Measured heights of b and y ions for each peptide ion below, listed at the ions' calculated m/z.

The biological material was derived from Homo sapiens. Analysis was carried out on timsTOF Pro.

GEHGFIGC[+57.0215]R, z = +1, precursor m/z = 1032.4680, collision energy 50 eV
324.130,39 <b3>;335.150,100 <y2>;381.152,61 <b4>;392.171,42 <y3>;505.255,45 <y4>;528.220,70 <b5>;
641.304,16 <b6>;698.326,64 <b7>;709.345,36 <y6>;846.404,84 <y7>;858.356,15 <b8>

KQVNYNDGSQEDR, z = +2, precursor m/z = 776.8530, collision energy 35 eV
290.146,91 <y2>;356.229,100 <b3>;419.188,16 <y3>;547.247,16 <y4>;634.279,48 <y5>;691.301,14 <y6>;
806.328,45 <y7>;862.405,36 <b7>;920.370,45 <y8>;1083.434,36 <y9>;1197.477,16 <y10>;1296.545,33 <y11>

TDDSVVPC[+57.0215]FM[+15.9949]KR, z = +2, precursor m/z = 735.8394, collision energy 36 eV
217.082,34 <b2>;303.214,7 <y2>;332.109,20 <b3>;597.318,100 <y4>;714.330,24 <b7>;874.361,26 <b8>;
953.470,22 <y7>;1139.570,18 <y9>;1254.597,12 <y10>

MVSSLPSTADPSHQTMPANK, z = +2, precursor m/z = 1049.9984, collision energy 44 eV
261.156,59 <y2>;318.148,100 <b3>;405.180,22 <b4>;429.246,75 <y4>;518.264,99 <b5>;560.286,23 <y5>;
789.392,29 <y7>;803.397,14 <b8>;874.434,24 <b9>;926.451,60 <y8>;989.461,11 <b10>;1110.536,28 <y10>;
1225.563,14 <y11>;1296.600,42 <y12>;1581.733,11 <y15>

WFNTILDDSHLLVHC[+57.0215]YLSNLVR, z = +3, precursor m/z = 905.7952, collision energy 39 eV
448.198,12 <b3>;630.830,76 <y10(2+)>;701.430,55 <y6>;864.494,54 <y7>;926.446,51 <b15(2+)>;1027.528,75 <y17(2+)>;
1161.583,12 <y9>;1165.057,100 <b19(2+)>;1191.615,36 <y20(2+)>;1260.652,54 <y10>;1455.727,27 <b12>

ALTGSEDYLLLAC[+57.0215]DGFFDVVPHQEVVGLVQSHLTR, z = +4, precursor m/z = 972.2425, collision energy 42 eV
276.167,50 <y2>;286.176,8 <b3>;389.251,8 <y3>;526.310,45 <y4>;555.325,8 <y10(2+)>;559.272,19 <b6>;
613.342,8 <y5>;669.380,50 <y12(2+)>;674.299,41 <b7>;741.400,100 <y6>;801.939,39 <y14(2+)>;837.362,22 <b8>;
840.469,35 <y7>;850.466,58 <y15(2+)>;900.000,42 <y16(2+)>;949.534,17 <y17(2+)>;950.447,10 <b9>;953.553,17 <y8>;
1007.047,8 <y18(2+)>;1010.574,19 <y9>;1063.531,34 <b10>;1080.582,66 <y19(2+)>;1109.643,23 <y10>;1176.615,17 <b11>;
1182.627,30 <y21(2+)>;1208.711,27 <y11>;1240.140,35 <y22(2+)>;1247.652,8 <b12>;1320.155,51 <y23(2+)>;1337.754,27 <y12>;
1355.674,27 <y24(2+)>;1412.216,45 <y25(2+)>;1525.300,30 <y27(2+)>

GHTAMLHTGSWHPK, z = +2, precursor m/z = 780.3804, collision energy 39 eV
244.166,60 <y2>;296.135,100 <b3>;367.172,81 <b4>;381.224,75 <y3>;498.213,63 <b5>;567.304,96 <y4>;
611.297,70 <b6>;654.336,58 <y5>;711.357,78 <y6>;748.356,79 <b7>;812.405,57 <y7>;849.404,36 <b8>;
949.464,94 <y8>;993.457,73 <b10>;1062.548,67 <y9>;1179.536,33 <b11>;1193.588,15 <y10>;1264.625,15 <y11>;
1365.673,34 <y12>